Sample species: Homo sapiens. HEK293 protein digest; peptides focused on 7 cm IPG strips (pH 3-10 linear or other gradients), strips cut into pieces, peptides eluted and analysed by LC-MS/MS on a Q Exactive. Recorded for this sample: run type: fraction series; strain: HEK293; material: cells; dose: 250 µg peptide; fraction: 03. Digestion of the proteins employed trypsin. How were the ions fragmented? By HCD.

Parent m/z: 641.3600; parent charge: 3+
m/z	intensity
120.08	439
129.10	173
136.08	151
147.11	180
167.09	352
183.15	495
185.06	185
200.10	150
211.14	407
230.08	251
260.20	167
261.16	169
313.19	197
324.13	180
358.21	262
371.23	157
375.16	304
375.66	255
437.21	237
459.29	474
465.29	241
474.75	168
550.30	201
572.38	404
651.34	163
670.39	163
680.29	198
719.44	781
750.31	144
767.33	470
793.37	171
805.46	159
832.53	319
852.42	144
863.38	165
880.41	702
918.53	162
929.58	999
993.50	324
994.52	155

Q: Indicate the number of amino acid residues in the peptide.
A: The peptide is 16 residues long.

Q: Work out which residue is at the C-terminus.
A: Residue: lysine (K).

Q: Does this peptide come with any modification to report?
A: Reportable modification: yes; carbamylation on the N-terminus.

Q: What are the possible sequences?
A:
1) (carb)-ENTIEHLLPLFLAQLK | 0.99

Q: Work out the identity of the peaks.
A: y1 at 147.11 | y2 at 260.20 | y4 at 459.29 | y5 at 572.38 | y6 at 719.44 | y7 at 832.53 | y8 at 929.58 | y8^2+ at 465.29 | b6 at 767.33 | b7 at 880.41 | b8 at 993.50 | y1-H2O at 129.10 | y3-NH3 at 371.23 | b6-NH3 at 750.31 | b6-H2O^2+ at 375.16 | b6-NH3^2+ at 375.66 | b7-NH3 at 863.38 | a7 at 852.42 | int LP-CO at 183.15 | int AQ at 200.10 | int LP at 211.14 | int LF at 261.16 | int LAQ at 313.19 | int PLF at 358.21 | int PLFLAQ at 670.39 | Imm-F at 120.08

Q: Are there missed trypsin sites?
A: Zero.

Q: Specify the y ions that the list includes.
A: y1, y2, y4, y5, y6, y7 and y8.

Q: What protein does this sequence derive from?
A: Serine/threonine-protein phosphatase 2A 65 kDa regulatory subunit A beta isoform (PPP2R1B, P30154), residues 371 to 386.